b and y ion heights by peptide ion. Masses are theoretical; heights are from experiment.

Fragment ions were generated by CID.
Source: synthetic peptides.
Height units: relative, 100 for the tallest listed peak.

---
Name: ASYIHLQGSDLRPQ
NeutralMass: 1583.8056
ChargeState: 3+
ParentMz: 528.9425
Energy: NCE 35
mz: [870.447, 813.425, 772.395, 757.392, 719.875, 715.373, 713.875, 685.367, 671.349, 632.344, 628.341, 593.299, 575.802, 572.283, 536.757, 513.314, 507.272, 479.243, 450.730, 435.224, 407.216, 400.230, 386.701, 358.190, 322.140, 244.129, 159.076]
y: [1.0, 4.0, 11.0, 23.0, 9.0, 27.0, 100.0, 2.0, 10.0, 17.0, 8.0, 2.0, 8.0, 2.0, 2.0, 11.0, 5.0, 5.0, 2.0, 4.0, 8.0, 5.0, 4.0, 2.0, 1.0, 4.0, 2.0]
assignment: ["b8+", "b7+", "y7+", "y13++", "b13++", "y6+", "y12++", "b6+", "b12++", "y11++", "y5+", "b11++", "y10++", "b5+", "b10++", "y4+", "y9++", "b9++", "y8++", "b4+", "b7++", "y3+", "y7++", "y6++", "b3+", "y2+", "b2+"]

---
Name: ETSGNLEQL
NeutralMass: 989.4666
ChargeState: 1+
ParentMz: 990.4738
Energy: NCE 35
mz: [861.431, 859.379, 760.384, 731.321, 673.352, 616.330, 602.278, 502.287, 489.194, 389.203]
y: [2.0, 100.0, 55.1, 71.4, 18.4, 6.1, 32.6, 10.2, 6.1, 8.2]
assignment: ["y8+", "b8+", "y7+", "b7+", "y6+", "y5+", "b6+", "y4+", "b5+", "y3+"]

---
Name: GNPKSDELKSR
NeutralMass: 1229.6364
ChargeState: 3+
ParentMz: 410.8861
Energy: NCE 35
mz: [834.432, 728.321, 599.278, 530.293, 503.330, 481.767, 417.719, 390.246, 374.203, 316.690, 262.151, 252.169, 172.072]
y: [4.6, 12.3, 7.7, 100.0, 9.2, 6.2, 9.2, 16.9, 1.5, 7.7, 12.3, 49.2, 9.2]
assignment: ["y7+", "b7+", "b6+", "y9++", "y4+", "y8++", "y7++", "y3+", "y6++", "y5++", "y2+", "y4++", "b2+"]

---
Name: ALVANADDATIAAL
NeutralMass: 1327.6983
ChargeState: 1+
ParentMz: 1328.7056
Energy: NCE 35
mz: [1257.668, 1197.611, 1144.584, 1126.574, 1055.537, 1045.516, 974.479, 942.453, 841.405, 770.368, 655.341, 540.314, 469.277]
y: [1.3, 100.0, 5.2, 76.6, 83.1, 5.2, 3.9, 33.8, 16.9, 9.1, 2.6, 2.6, 1.3]
assignment: ["y13+", "b13+", "y12+", "b12+", "b11+", "y11+", "y10+", "b10+", "b9+", "b8+", "b7+", "b6+", "b5+"]

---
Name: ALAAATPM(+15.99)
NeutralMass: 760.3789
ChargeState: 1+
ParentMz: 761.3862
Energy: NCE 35
mz: [596.340, 577.265, 506.228, 499.287, 435.191, 398.240, 364.154, 327.203, 263.106, 256.166]
y: [4.0, 10.0, 6.0, 100.0, 5.0, 2.0, 24.0, 3.0, 79.0, 2.0]
assignment: ["b7+", "y6+", "y5+", "b6+", "y4+", "b5+", "y3+", "b4+", "y2+", "b3+"]

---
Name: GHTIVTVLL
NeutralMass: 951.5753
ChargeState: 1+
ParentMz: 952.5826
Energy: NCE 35
mz: [821.488, 758.502, 708.404, 609.336, 508.288, 409.219, 296.135]
y: [100.0, 1.0, 81.0, 10.0, 12.0, 2.0, 1.0]
assignment: ["b8+", "y7+", "b7+", "b6+", "b5+", "b4+", "b3+"]

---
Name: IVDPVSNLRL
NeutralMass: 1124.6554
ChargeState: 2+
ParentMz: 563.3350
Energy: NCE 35
mz: [1012.579, 913.510, 838.467, 798.483, 725.383, 701.430, 611.340, 602.362, 524.308, 515.330, 506.793, 497.788, 457.259, 401.287, 399.745, 328.187, 288.203, 213.160]
y: [3.0, 100.0, 2.0, 89.0, 1.0, 4.0, 2.0, 18.0, 5.0, 5.0, 4.0, 18.0, 70.0, 3.0, 31.0, 40.0, 3.0, 23.0]
assignment: ["y9+", "y8+", "b8+", "y7+", "b7+", "y6+", "b6+", "y5+", "b5+", "y4+", "y9++", "b9++", "y8++", "y3+", "y7++", "b3+", "y2+", "b2+"]

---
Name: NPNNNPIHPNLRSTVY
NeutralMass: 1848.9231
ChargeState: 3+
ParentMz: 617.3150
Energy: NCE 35
mz: [1086.569, 949.510, 901.427, 868.447, 834.932, 819.921, 785.398, 764.369, 762.900, 738.414, 705.878, 648.857, 600.330, 556.765, 554.232, 543.788, 475.259, 469.229, 451.217, 440.189, 326.146, 212.103, 182.081]
y: [4.5, 25.0, 6.8, 2.3, 11.4, 52.3, 2.3, 22.7, 100.0, 2.3, 36.4, 52.3, 31.8, 6.8, 6.8, 22.7, 20.5, 4.5, 25.0, 2.3, 4.5, 4.5, 2.3]
assignment: ["y9+", "y8+", "b8+", "y15++", "b15++", "y14++", "b14++", "b7+", "y13++", "y6+", "y12++", "y11++", "y10++", "b10++", "b5+", "y9++", "y8++", "y4+", "b8++", "b4+", "b3+", "b2+", "y1+"]